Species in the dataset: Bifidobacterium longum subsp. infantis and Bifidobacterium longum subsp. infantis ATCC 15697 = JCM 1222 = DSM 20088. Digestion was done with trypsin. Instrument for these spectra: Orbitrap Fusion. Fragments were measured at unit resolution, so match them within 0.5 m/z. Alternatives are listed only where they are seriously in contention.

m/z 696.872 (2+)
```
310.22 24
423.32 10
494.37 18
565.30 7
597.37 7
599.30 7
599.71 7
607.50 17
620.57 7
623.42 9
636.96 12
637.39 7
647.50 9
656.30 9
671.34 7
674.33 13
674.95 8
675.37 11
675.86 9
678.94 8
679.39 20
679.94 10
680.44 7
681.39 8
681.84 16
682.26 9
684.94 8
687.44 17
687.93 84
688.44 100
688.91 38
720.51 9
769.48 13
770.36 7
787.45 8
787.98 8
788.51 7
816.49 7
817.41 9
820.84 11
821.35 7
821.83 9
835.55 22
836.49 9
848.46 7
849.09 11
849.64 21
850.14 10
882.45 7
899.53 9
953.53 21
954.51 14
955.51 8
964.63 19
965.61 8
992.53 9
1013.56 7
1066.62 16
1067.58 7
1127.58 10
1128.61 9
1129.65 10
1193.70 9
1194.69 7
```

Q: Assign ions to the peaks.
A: y2 (310.22) | y3 (423.32) | y4 (494.37) | y5 (607.50) | y6 (720.51) | y7 (835.55) | y8 (964.63) | y10 (1193.70) | y10++ (597.37) | b8 (899.53) | b6-NH3 (656.30) | b7-NH3 (769.48) | b8-NH3 (882.45) | b9-NH3 (953.53) | b10-NH3 (1066.62) | precursor-H2O++ (687.93) | b7-NH3 isotope (770.36) | y7 isotope (836.49) | b9-NH3 isotope (954.51) | y8 isotope (965.61) | b10-NH3 isotope (1067.58) | y10 isotope (1194.69)

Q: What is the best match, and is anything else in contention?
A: QATQEDILAIYK (near certain, 99%)